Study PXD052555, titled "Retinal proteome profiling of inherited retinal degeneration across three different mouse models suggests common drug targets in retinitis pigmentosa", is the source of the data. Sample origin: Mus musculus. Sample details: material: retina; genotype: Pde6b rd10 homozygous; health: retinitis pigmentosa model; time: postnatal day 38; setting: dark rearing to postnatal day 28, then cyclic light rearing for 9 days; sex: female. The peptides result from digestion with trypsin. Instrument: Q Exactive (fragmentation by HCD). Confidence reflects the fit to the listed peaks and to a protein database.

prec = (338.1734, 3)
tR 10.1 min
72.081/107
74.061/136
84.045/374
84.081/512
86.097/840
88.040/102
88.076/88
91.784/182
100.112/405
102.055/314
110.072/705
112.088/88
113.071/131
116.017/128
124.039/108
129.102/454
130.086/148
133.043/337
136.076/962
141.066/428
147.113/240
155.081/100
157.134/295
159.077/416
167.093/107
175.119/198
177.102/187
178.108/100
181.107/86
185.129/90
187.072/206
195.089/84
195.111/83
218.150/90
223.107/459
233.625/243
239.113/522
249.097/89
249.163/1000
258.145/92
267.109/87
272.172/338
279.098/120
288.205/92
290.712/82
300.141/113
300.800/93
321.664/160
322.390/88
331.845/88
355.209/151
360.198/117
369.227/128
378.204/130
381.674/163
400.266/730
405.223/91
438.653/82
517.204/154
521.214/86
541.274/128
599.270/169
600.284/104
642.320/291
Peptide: GEALTHEQK (confidence 0.98)
Modifications: none
Formula: C42H69N13O16
Error: -0.2 ppm
Backbone bonds with an ion: 5 of 8
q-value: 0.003
Precursor neutral mass: 1011.498 Da
Residues the ladder does not order: G1-E2, H6-Q8
Annotation:
72.081/107 ?
74.061/136 y(1)++
84.045/374 Imm-E-H2O
84.081/512 Imm-K-NH3
86.097/840 Imm-L/I
88.040/102 ?
88.076/88 ?
91.784/182 ?
100.112/405 ?
102.055/314 Imm-E
110.072/705 Imm-H
112.088/88 ?
113.071/131 ?
116.017/128 ?
124.039/108 ?
129.102/454 y(1)-H2O
130.086/148 y(1)-NH3
133.043/337 ?
136.076/962 ?
141.066/428 ?
147.113/240 y(1)
155.081/100 ?
157.134/295 ?
159.077/416 a(2)
167.093/107 ?
175.119/198 ?
177.102/187 ?
178.108/100 ?
181.107/86 ?
185.129/90 ?
187.072/206 b(2)
195.089/84 ?
195.111/83 ?
218.150/90 ?
223.107/459 ?
233.625/243 ?
239.113/522 ?
249.097/89 ?
249.163/1000 ?
258.145/92 y(2)-NH3
267.109/87 ?
272.172/338 ?
279.098/120 ?
288.205/92 ?
290.712/82 ?
300.141/113 ?
300.800/93 ?
321.664/160 y(5)++
322.390/88 ?
331.845/88 ?
355.209/151 ?
360.198/117 ?
369.227/128 ?
378.204/130 y(6)++
381.674/163 ?
400.266/730 ?
405.223/91 ?
438.653/82 ?
517.204/154 ?
521.214/86 ?
541.274/128 y(4)
599.270/169 ?
600.284/104 ?
642.320/291 y(5)